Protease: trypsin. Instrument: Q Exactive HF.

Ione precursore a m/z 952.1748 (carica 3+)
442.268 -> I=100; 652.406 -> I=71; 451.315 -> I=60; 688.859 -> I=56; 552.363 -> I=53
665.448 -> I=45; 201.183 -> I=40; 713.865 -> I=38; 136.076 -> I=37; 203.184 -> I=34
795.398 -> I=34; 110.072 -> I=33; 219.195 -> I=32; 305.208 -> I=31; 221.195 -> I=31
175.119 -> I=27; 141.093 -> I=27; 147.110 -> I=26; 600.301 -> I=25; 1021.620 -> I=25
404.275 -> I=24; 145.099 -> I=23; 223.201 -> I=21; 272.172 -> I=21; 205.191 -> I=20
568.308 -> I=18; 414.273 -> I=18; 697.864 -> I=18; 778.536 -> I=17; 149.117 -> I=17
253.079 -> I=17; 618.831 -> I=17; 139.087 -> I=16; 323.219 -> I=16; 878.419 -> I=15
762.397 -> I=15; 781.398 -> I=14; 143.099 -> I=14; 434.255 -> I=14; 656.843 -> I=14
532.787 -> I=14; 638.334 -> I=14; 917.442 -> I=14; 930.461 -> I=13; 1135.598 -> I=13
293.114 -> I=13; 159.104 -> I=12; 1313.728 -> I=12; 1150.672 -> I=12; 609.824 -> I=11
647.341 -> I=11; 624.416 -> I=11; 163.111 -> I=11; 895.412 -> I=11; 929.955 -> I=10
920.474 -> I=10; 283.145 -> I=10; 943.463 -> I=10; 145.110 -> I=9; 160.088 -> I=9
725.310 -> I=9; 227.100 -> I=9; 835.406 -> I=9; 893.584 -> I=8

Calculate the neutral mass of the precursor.
The neutral mass is 2853.503 Da, from (m/z − 1.00728) × 3.

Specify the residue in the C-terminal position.
Lysine (K)

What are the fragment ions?
110.072 -> immonium H | 136.076 -> immonium Y | 227.100 -> int PE | 293.114 -> int YE | 414.273 -> a(1) | 442.268 -> b(1) | 451.315 -> y(1) | 532.787 -> b(7)++ | 552.363 -> y(2) | 568.308 -> b(8)++ | 609.824 -> b(9)-H2O++ | 618.831 -> b(9)++ | 624.416 -> a(3) | 638.334 -> b(10)-H2O++ | 647.341 -> b(10)++ | 652.406 -> b(3) | 665.448 -> y(3) | 688.859 -> b(11)-H2O++ | 697.864 -> b(11)++ | 762.397 -> b(12)-H2O++ | 778.536 -> y(4) | 917.442 -> b(14)++ | 1021.620 -> y(7) | 1135.598 -> b(8) | 1150.672 -> y(8) | 1313.728 -> y(9)

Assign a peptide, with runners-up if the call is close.
(itraq8)-HPIPEEGATGTFYEAGDILTK(itraq8)
How sure: 0.99